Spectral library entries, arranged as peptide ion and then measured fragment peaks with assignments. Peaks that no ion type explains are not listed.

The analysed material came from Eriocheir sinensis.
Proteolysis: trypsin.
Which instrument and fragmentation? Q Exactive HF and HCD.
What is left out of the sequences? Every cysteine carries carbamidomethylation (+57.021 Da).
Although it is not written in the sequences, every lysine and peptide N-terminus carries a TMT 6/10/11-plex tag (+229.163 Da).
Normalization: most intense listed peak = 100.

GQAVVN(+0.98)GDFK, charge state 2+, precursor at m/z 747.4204
230.170 = 100 "cleaved tag",
287.191 = 14 "b1",
376.275 = 25 "y1",
387.254 = 13 "a2",
415.250 = 22 "b2",
458.291 = 10 "a3",
486.287 = 44 "b3",
523.344 = 83 "y2",
557.361 = 14 "a4",
585.355 = 70 "b4",
684.424 = 48 "b5",
695.391 = 82 "y4",
799.450 = 67 "b6",
810.419 = 53 "y5",
909.490 = 21 "y6",
971.499 = 32 "b8",
1008.550 = 5 "y7",
1079.593 = 5 "y8"
Reliability: 0.99

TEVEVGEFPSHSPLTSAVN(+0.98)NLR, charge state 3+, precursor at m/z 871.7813
102.055 = 7 "imm(E)",
110.071 = 93 "imm(H)",
120.081 = 44 "imm(F)",
157.097 = 7 "VG internal",
175.119 = 22 "y1",
183.149 = 8 "PL-CO internal",
185.092 = 6 "PS internal",
187.071 = 10 "GE internal",
197.103 = 6 "SH-CO internal",
211.144 = 5 "PL internal",
225.098 = 22 "SH internal",
230.170 = 23 "cleaved tag",
271.175 = 2 "y2-NH3",
286.140 = 3 "EVG internal",
288.203 = 5 "y2",
304.141 = 4 "PSH-H2O internal",
312.130 = 2 "SHS internal",
322.151 = 4 "PSH internal",
331.218 = 5 "b1",
332.161 = 2 "FPS internal",
385.219 = 6 "y3-NH3",
402.245 = 88 "y3",
409.182 = 9 "PSHS internal",
460.260 = 15 "b2",
499.262 = 5 "y4-H2O",
517.273 = 33 "y4",
531.334 = 2 "a3",
559.328 = 12 "b3",
616.340 = 8 "y5",
646.338 = 8 "y12-H2O^2",
655.345 = 5 "y12^2",
687.379 = 7 "y6",
688.371 = 38 "b4",
712.355 = 16 "b11-H2O^2",
721.362 = 11 "b11^2",
738.382 = 6 "y14-H2O^2",
747.390 = 10 "y14^2",
755.870 = 7 "b12-H2O^2",
764.876 = 35 "b12^2",
774.409 = 12 "y7",
787.440 = 25 "b5",
820.924 = 8 "y15^2",
844.460 = 24 "b6",
865.779 = 25 "precursor-H2O^3",
869.948 = 5 "b14^2",
875.457 = 12 "y8",
911.464 = 4 "b15-H2O^2",
945.510 = 9 "a7",
955.490 = 2 "b7-H2O",
973.502 = 74 "b7",
988.541 = 7 "y9",
1049.037 = 3 "b18^2",
1049.539 = 5 "b18^2 isotope",
1067.579 = 5 "y10-H2O",
1085.594 = 100 "y10",
1092.582 = 8 "a8",
1097.547 = 4 "b19-H2O^2",
1106.552 = 8 "b19^2",
1120.570 = 52 "b8",
1154.616 = 4 "y11-H2O",
1172.626 = 39 "y11",
1286.649 = 9 "b10-H2O",
1304.658 = 20 "b10",
1309.694 = 7 "y12",
1378.702 = 4 "y13-H2O",
1396.724 = 7 "y13",
1493.768 = 14 "y14"
Reliability: 0.99

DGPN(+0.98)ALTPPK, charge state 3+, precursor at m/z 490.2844
171.113 = 8 "TP-CO internal",
181.097 = 3 "TP-H2O internal",
197.128 = 3 "LT-H2O internal",
199.108 = 3 "TP internal",
215.139 = 6 "LT internal",
230.170 = 48 "cleaved tag",
237.168 = 19 "y2^2",
285.694 = 64 "y3^2",
327.211 = 2 "y4-H2O^2",
345.196 = 7 "b1",
359.248 = 2 "y1-NH3",
376.275 = 74 "y1",
402.218 = 8 "b2",
473.328 = 100 "y2",
484.284 = 3 "precursor-H2O^3",
552.369 = 3 "y3-H2O",
570.381 = 48 "y3",
596.288 = 2 "b4-H2O",
614.298 = 80 "b4",
657.338 = 5 "a5",
671.428 = 7 "y4",
685.334 = 79 "b5",
770.423 = 9 "a6",
798.418 = 27 "b6",
871.473 = 3 "a7",
881.456 = 9 "b7-H2O",
899.465 = 7 "b7"
Reliability: 0.98